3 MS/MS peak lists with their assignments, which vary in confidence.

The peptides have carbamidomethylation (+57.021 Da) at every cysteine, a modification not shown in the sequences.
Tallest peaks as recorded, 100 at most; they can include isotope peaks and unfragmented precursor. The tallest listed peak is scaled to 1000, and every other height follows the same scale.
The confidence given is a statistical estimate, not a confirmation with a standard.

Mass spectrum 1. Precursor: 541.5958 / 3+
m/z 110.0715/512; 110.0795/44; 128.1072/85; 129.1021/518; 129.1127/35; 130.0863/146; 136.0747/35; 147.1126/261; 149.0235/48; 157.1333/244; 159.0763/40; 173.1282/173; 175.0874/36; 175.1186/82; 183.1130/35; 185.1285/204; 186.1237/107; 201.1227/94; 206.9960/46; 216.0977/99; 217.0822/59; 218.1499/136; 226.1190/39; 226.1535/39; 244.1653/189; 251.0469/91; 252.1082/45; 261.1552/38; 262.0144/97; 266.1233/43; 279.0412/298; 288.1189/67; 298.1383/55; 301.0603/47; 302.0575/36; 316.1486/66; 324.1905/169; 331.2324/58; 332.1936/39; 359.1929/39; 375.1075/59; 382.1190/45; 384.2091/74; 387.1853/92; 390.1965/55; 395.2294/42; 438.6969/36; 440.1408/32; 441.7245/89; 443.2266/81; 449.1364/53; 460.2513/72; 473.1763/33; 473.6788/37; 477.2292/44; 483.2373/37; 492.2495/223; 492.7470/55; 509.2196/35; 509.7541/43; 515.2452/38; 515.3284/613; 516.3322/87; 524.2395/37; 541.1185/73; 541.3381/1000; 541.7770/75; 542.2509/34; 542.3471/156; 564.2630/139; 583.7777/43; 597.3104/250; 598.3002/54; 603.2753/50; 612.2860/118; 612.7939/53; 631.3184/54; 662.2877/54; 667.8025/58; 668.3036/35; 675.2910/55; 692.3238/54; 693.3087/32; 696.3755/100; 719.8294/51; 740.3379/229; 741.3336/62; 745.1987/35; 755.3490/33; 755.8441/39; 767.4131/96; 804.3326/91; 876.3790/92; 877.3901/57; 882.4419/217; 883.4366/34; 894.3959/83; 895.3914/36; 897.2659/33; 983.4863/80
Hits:
1. LASQGSGKW[+15.9949]QSSGGEK - 90%
Chemical formula: C67H107N21O26
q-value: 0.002
Measured neutral mass: 1621.766 Da
Annotated peaks:
y1-H2O 129.1021
y1-NH3 130.0863
y1 147.1126
a2 157.1333
b2 185.1285
a3 244.1653
y3-NH3 316.1486
y4 390.1965
y8-H2O 2+ 438.6969
y5 477.2292
y6 564.2630
y11 2+ 583.7777
y12-H2O 2+ 603.2753
y12 2+ 612.2860
y13-NH3 2+ 667.8025
y13-NH3 2+ iso1 668.3036
y7-NH3 675.2910
y7 692.3238
y14 2+ 719.8294
y15 2+ 755.3490
y15 2+ iso1 755.8441
y8-H2O 876.3790
y8-H2O iso1 877.3901
y8 894.3959
y8 iso1 895.3914

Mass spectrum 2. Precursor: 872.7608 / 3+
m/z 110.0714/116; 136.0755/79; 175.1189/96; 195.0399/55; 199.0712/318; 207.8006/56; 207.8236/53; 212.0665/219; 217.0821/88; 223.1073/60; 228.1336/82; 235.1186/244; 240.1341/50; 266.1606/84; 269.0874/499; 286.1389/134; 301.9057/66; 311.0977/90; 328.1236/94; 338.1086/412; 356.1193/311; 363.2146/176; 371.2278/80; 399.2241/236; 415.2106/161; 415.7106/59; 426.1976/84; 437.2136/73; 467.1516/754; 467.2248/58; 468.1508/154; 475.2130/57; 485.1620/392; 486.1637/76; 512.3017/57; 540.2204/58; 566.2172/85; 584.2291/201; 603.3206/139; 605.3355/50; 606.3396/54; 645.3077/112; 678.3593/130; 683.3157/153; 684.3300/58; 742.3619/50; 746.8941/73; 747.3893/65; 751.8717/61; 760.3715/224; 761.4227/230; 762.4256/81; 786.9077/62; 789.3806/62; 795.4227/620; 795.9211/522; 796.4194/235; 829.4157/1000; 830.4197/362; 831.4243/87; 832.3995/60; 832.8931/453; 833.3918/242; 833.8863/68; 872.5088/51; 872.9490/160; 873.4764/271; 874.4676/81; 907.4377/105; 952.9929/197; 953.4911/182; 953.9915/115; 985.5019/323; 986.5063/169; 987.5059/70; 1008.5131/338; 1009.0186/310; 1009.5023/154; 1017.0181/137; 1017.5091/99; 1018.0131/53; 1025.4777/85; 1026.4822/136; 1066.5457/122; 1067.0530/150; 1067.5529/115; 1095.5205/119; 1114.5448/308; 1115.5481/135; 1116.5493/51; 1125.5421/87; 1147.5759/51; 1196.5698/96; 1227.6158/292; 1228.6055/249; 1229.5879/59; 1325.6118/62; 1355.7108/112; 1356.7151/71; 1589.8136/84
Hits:
1. N[-17.0265]NGSEVQSLDPHKIEGVPENNVTR - 35%
2. NN[-17.0265]GSEVQSLDPHKIEGVPENNVTR - 35%
3. something else - 30%
Positional isomers that this scan does not fully resolve.
Measured neutral mass: 2615.261 Da
Annotated peaks (first sequence):
imm. H 110.0714
y1 175.1189
b2-NH3 195.0399
SE-H2O internal 199.0712
b2 212.0665
SE internal 217.0821
VQ internal 228.1336
PH internal 235.1186
HK internal 266.1606
b3 269.0874
EGV internal 286.1389
a4 328.1236
b4-H2O 338.1086
b4 356.1193
PHK internal 363.2146
KIE internal 371.2278
IEGV internal 399.2241
y7 2+ 415.2106
y7 2+ iso1 415.7106
b5-H2O 467.1516
b5-H2O iso1 468.1508
b5 485.1620
b5 iso1 486.1637
b6-H2O 566.2172
b6 584.2291
y5 603.3206
PHKIE internal 605.3355
y12 2+ 678.3593
y13 2+ 746.8941
y13 2+ iso1 747.3893
b14 2+ 751.8717
y14-NH3 2+ 786.9077
y14 2+ 795.4227
y14 2+ iso1 795.9211
y14 2+ iso2 796.4194
y7 829.4157
y7 iso1 830.4197
y7 iso2 831.4243
y17 2+ 952.9929
y17 2+ iso1 953.4911
y17 2+ iso2 953.9915
y9 985.5019
y9 iso1 986.5063
y9 iso2 987.5059
y18-NH3 2+ 1008.5131
y18-NH3 2+ iso1 1009.0186
y18 2+ 1017.0181
y19 2+ 1066.5457
y19 2+ iso1 1067.0530
y19 2+ iso2 1067.5529
y10 1114.5448
y10 iso1 1115.5481
y10 iso2 1116.5493
y11 1227.6158
y12 1355.7108
y12 iso1 1356.7151
y14 1589.8136

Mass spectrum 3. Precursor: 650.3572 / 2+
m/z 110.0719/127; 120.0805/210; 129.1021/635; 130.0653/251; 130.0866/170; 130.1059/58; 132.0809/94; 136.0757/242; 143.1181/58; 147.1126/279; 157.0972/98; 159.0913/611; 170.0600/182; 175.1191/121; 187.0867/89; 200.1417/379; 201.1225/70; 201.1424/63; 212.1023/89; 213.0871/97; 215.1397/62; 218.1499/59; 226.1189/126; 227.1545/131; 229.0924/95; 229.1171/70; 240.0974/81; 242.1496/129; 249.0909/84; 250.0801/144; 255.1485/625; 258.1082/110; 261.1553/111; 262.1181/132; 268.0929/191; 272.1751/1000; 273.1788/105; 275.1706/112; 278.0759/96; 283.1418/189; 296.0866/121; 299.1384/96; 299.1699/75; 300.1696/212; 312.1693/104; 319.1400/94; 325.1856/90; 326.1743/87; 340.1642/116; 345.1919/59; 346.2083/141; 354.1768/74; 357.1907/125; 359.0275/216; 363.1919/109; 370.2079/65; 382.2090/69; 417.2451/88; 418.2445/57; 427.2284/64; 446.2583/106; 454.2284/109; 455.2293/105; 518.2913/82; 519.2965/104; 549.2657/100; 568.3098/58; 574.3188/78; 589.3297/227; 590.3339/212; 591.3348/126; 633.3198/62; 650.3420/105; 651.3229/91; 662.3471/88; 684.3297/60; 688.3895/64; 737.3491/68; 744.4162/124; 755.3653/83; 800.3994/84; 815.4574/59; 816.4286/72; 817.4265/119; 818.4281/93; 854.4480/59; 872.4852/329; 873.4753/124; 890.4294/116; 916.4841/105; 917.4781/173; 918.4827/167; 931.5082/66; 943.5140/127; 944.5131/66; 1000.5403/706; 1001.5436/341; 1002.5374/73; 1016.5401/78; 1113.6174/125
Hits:
1. WLGAGAGLQEAVK - 99%
Chemical formula: C59H94N16O17
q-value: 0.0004
Measured neutral mass: 1298.700 Da
Annotated peaks:
y1-H2O 129.1021
y1-NH3 130.0866
y1-H2O iso1 130.1059
y1 147.1126
imm. W 159.0913
LGA internal 242.1496
a2 272.1751
a2 iso1 273.1788
GLQ internal 299.1699
b2 300.1696
b3 357.1907
AGLQ internal 370.2079
y4 446.2583
y5 574.3188
y7 744.4162
y8 815.4574
b9 854.4480
y9 872.4852
y10 943.5140
y10 iso1 944.5131
y11 1000.5403
y11 iso1 1001.5436
y12 1113.6174

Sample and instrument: Peptides were produced with trypsin as the protease. Fragmentation by HCD; spectra measured on Q Exactive.